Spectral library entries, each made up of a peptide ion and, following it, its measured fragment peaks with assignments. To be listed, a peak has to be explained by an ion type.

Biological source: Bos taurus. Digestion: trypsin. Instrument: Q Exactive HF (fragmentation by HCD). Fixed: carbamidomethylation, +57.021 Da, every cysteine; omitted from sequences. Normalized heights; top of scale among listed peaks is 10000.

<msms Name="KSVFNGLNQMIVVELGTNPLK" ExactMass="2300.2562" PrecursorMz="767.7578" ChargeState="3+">
<data>
  <pt mz="129.102" intensity="1827" ion="y1-H2O"/>
  <pt mz="147.113" intensity="3713" ion="y1"/>
  <pt mz="260.198" intensity="2156" ion="y2"/>
  <pt mz="357.249" intensity="5509" ion="y3"/>
  <pt mz="462.270" intensity="1861" ion="b4"/>
  <pt mz="471.291" intensity="1986" ion="y4"/>
  <pt mz="572.341" intensity="1889" ion="y5"/>
  <pt mz="629.360" intensity="10000" ion="y6"/>
  <pt mz="742.444" intensity="6587" ion="y7"/>
  <pt mz="863.474" intensity="1679" ion="y16²⁺"/>
  <pt mz="871.486" intensity="7766" ion="y8"/>
  <pt mz="970.552" intensity="7899" ion="y9"/>
  <pt mz="1069.625" intensity="7500" ion="y10"/>
  <pt mz="1182.704" intensity="2472" ion="y11"/>
</data>
</msms>
Probability correct: 99%